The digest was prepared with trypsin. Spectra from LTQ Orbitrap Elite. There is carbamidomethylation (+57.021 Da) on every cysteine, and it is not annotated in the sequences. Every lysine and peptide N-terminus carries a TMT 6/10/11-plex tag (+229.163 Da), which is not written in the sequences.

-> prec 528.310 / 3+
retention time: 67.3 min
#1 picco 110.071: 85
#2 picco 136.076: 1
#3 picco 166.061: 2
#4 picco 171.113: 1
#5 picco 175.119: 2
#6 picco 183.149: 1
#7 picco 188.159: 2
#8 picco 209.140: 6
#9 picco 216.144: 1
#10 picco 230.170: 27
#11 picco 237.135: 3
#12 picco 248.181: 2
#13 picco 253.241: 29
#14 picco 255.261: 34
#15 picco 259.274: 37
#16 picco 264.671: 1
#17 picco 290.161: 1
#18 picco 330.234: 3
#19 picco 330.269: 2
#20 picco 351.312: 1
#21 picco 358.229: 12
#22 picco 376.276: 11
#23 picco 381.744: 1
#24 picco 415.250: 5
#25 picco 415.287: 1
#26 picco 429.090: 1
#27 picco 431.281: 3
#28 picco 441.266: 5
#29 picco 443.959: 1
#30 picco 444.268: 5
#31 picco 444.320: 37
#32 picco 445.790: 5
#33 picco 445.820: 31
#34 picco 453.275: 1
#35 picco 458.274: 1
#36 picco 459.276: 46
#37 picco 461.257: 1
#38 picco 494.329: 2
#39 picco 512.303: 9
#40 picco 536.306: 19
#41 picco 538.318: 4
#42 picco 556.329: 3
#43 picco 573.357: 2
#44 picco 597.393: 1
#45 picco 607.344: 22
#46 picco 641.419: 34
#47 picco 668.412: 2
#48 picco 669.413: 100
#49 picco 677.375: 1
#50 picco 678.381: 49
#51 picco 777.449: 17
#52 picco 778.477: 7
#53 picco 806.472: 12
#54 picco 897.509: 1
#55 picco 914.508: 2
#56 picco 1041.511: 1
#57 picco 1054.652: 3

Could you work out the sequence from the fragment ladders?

Neutral precursor mass: 1581.908 Da, from m/z 528.310 at charge 3+.

We read the y series from the C-terminus, starting from water plus a proton (19.018):
y1 376.276: +357.258 = K(+229.16)
y2 536.306: +160.030 = C(+57.02)
y3 607.344: +71.038 = A
y4 678.381: +71.037 = A
y5 777.449: +99.068 = V
y6 914.508: +137.059 = H
Interval from the last y ion to the full peptide (MH+): 668.41 = a stretch that the mass alone does not identify

b series, N-terminal residue first, counted from a proton (1.007):
b1 358.229: +357.222 = Q with the terminal +229.16
b2 459.276: +101.047 = T
b3 556.329: +97.053 = P
b4 669.413: +113.084 = L/I
b5 806.472: +137.059 = H

This spectrum was matched to QTPLHVAACK, which has a computed mass of 1581.907 Da. Telling L from I takes more than these masses.

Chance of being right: 0.99
Fragment assignments:
669.413: b4
110.071: imm(H)
678.381: y4
459.276: b2
641.419: a4
230.170: whole tag
607.344: y3
536.306: y2
777.449: y5
806.472: b5
358.229: b1
376.276: y1
778.477: a5
209.140: internal HV-CO
444.268: b6-H2O(2+)
441.266: b2-H2O
538.318: b3-H2O
330.234: a1
237.135: internal HV
431.281: a2
556.329: b3
914.508: y6
171.113: internal VA
453.275: b6(2+)